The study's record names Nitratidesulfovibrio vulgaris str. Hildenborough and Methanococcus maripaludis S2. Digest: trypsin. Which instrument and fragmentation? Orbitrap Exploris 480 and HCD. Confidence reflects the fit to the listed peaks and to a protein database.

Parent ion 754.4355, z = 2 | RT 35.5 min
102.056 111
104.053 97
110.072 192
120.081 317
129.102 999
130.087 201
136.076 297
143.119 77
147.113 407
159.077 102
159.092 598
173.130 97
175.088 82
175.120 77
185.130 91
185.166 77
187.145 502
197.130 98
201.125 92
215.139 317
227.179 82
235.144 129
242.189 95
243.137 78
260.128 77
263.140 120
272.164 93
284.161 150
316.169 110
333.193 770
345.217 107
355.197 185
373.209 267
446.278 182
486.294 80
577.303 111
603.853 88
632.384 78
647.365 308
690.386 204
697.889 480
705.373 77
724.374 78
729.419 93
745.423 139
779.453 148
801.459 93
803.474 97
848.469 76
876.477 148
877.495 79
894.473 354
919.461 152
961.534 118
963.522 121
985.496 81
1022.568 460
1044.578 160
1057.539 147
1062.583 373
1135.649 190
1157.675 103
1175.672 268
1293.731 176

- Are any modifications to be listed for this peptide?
  None to report.

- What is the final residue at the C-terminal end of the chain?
  That is lysine (K).

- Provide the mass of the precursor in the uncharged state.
  1506.856 Da, from (m/z − 1.00728) × 2.

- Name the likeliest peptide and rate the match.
  #1 ITSALKDFSVIWK (prob. 0.99)

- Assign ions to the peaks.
  147.11: y1; 333.19: y2; 446.28: y3; 632.38: y5; 779.45: y6; 894.47: y7; 1022.57: y8; 1135.65: y9; 603.85: y10++; 1293.73: y11; 647.37: y11++; 697.89: y12++; 215.14: b2; 373.21: b4; 486.29: b5; 729.42: b7; 876.48: b8; 963.52: b9; 1062.58: b10; 1175.67: b11; 129.10: y1-H2O; 130.09: y1-NH3; 316.17: y2-NH3; 197.13: b2-H2O; 284.16: b3-H2O; 355.20: b4-H2O; 1044.58: b10-H2O; 187.15: a2; 345.22: a4; 745.42: precursor-H2O++; 159.08: int(SA); 185.13: int(AL); 242.19: int(LK); 120.08: immonium F; 159.09: immonium W

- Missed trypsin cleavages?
  After K6; 1 in total.

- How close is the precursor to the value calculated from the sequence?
  The expected m/z is 754.4296, making the error +7.8 ppm.

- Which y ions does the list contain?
  y1, y2, y3, y5, y6, y7, y8, y9, y10, y11 and y12.

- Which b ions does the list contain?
  b2, b4, b5, b7, b8, b9, b10 and b11.